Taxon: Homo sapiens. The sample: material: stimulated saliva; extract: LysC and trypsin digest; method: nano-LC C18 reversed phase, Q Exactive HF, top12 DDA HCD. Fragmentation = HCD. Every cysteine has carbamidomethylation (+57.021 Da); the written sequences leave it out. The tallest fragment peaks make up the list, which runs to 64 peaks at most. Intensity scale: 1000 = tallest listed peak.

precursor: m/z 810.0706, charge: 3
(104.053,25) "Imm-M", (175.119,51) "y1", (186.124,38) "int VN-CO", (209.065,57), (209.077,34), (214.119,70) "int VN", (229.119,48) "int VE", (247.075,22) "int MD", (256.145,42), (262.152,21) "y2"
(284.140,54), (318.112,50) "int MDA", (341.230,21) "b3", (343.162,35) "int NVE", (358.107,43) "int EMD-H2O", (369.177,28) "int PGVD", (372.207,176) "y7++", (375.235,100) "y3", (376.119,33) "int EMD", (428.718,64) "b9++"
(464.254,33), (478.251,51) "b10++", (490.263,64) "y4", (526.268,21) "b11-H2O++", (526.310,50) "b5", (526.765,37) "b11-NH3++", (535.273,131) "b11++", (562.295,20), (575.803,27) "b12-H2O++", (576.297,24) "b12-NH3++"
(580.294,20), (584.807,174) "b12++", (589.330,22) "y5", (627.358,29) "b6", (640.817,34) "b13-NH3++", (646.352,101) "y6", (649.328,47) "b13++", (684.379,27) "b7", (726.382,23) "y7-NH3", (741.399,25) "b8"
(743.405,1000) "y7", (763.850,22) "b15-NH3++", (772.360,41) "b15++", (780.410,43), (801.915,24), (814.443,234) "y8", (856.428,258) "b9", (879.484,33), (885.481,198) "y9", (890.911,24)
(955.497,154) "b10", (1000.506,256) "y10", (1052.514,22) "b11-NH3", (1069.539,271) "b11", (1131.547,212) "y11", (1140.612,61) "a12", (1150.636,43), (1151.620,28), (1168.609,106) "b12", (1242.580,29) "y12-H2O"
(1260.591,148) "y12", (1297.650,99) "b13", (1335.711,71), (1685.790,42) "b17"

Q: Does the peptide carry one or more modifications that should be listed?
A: No.

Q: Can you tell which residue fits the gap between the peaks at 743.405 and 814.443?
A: Taking the difference yields 71.038, in agreement with alanine (A), residue mass 71.037.

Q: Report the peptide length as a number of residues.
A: It contains 24 residues.

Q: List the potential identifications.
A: ALRGQTGGDVNVEMDAAPGVDLSR [0.99]

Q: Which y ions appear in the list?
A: y1, y2, y3, y4, y5, y6, y7, y8, y9, y10, y11 and y12.

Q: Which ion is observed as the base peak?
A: m/z 743.405 is assigned as y7, that is, the last 7 residues (PGVDLSR), charge 1+.

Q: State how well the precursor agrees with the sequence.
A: Calc. m/z 810.0677, error +3.6 ppm.